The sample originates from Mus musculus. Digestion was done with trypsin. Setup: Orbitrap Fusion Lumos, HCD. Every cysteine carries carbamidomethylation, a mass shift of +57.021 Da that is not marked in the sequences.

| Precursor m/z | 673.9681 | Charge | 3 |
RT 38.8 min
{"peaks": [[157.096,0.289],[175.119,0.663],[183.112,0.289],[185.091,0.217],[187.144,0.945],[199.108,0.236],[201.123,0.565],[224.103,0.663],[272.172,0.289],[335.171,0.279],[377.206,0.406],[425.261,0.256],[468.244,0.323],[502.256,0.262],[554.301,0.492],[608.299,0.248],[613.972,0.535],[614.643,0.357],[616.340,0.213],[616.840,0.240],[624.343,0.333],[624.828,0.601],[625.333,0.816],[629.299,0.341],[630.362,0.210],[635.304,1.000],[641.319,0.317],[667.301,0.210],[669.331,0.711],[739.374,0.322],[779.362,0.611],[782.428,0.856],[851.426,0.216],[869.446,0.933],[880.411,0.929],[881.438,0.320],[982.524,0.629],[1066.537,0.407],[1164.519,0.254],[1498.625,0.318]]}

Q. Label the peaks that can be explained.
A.
  175.119 y1 +R
  425.261 y3 +LH
  554.301 y4 +E
  669.331 y5 +D
  335.171 y5++
  782.428 y6 +L
  869.446 y7 +S
  982.524 y8 +L
  624.343 y10++ +HK
  739.374 y12++ +DD
  851.426 y7-H2O
  201.123 a2
  641.319 p-H3PO4+++

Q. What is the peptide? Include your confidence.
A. EVS(+79.97)M(+15.99)DDHKLSLDELHR (prob. 99%)